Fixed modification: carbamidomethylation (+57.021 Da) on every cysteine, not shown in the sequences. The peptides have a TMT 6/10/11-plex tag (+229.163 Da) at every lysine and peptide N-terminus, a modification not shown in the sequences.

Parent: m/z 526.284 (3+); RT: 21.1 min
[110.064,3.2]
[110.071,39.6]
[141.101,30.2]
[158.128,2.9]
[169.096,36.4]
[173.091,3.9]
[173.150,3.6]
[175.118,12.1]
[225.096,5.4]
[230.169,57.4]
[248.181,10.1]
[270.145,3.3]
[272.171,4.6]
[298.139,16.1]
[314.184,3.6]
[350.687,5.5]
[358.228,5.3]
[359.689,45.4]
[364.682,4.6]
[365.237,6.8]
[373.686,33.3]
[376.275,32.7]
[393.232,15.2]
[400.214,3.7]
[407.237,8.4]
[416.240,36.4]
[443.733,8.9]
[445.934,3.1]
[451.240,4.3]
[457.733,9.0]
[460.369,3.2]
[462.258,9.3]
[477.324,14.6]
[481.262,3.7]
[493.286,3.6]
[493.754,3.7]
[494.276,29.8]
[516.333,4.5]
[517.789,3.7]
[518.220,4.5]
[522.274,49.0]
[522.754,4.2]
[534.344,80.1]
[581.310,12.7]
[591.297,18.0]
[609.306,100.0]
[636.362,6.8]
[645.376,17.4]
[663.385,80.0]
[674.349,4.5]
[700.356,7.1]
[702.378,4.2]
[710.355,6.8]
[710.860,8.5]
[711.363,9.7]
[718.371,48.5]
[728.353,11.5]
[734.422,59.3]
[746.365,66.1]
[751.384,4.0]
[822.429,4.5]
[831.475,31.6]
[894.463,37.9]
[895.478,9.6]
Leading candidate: YESHPAEGTK
Probability correct: 99%
Modifications: only the fixed ones
Formula: C64[13C]8H111N15[15N]2O22
Theoretical neutral mass: 1575.8299 Da
Explained intensity: 78%
Cleavages seen: 9 of 9
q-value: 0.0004
Protein: YLP motif-containing protein 1 (Ylpm1, D3YWX2)
Position in protein: 792-801
Residues the ladder does not order: none
Fragment annotation:
- y1, 376.275
- y2, 477.324
- y3, 534.344
- y4, 663.385
- y5, 734.422
- y6, 831.475
- y6++, 416.240
- b1, 393.232
- b2, 522.274
- b3, 609.306
- b4, 746.365
- b4++, 373.686
- b6++, 457.733
- y3-H2O, 516.333
- y4-H2O, 645.376
- y6-H2O++, 407.237
- b3-H2O, 591.297
- b4-H2O, 728.353
- b4-H2O++, 364.682
- a1, 365.237
- a2, 494.276
- a3, 581.310
- a4, 718.371
- int. PA-CO, 141.101
- int. PA, 169.096
- int. SH, 225.096
- int. PAE, 298.139
- H immonium, 110.071
- intact tag, 230.169

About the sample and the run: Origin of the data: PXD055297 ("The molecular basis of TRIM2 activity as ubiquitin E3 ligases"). The study's record names Homo sapiens and Mus musculus. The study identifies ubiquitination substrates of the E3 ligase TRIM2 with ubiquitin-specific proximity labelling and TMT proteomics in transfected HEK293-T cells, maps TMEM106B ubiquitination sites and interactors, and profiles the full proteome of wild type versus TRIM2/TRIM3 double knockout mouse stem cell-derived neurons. Recorded for this sample: method: TMT isobaric labelling, high pH reversed-phase fractionation, nanoLC-MS/MS DDA; fraction: fraction 7. Digestion: trypsin. Peptide fragmentation: HCD.